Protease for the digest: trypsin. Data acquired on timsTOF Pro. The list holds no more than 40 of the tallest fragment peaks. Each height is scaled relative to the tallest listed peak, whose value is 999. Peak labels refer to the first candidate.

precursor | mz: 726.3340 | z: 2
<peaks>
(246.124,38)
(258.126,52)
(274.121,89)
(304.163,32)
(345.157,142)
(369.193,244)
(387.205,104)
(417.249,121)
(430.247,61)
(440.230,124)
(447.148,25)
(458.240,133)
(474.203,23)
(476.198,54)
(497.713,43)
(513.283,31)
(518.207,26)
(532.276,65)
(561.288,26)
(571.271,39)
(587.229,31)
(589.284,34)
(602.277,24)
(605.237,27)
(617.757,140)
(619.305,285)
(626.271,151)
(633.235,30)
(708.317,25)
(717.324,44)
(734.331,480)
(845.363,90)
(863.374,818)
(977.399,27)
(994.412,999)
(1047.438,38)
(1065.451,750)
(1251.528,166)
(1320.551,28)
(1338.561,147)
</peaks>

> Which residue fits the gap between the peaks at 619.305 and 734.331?
The gap is 115.026, which matches aspartate (D), residue mass 115.027.

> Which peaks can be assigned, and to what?
304.163 is y2+ +ER, 417.249 is y3+ +L, 532.276 is y4+ +D, 619.305 is y5+ +S, 734.331 is y6+ +D, 863.374 is y7+ +E, 994.412 is y8+ +M, 497.713 is y8++, 1065.451 is y9+ +A, 1251.528 is y10+ +W, 626.271 is y10++, 1338.561 is y11+ +S, 387.205 is b3+ +ISW, 458.240 is b4+ +A, 589.284 is b5+ +M, 602.277 is y5-NH3+, 845.363 is y7-H2O+, 977.399 is y8-NH3+, 1047.438 is y9-H2O+, 617.757 is y10-NH3++, 1320.551 is y11-H2O+, 369.193 is b3-H2O+, 440.230 is b4-H2O+, 571.271 is b5-H2O+, 430.247 is a4+, 561.288 is a5+, 717.324 is prec-H2O++, 246.124 is SW-CO internal, 258.126 is WA internal, 274.121 is SW internal, 345.157 is SWA internal, 476.198 is SWAM internal, 518.207 is WAME internal

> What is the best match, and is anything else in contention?
1. ISWAMEDSDLER (prob. 0.99)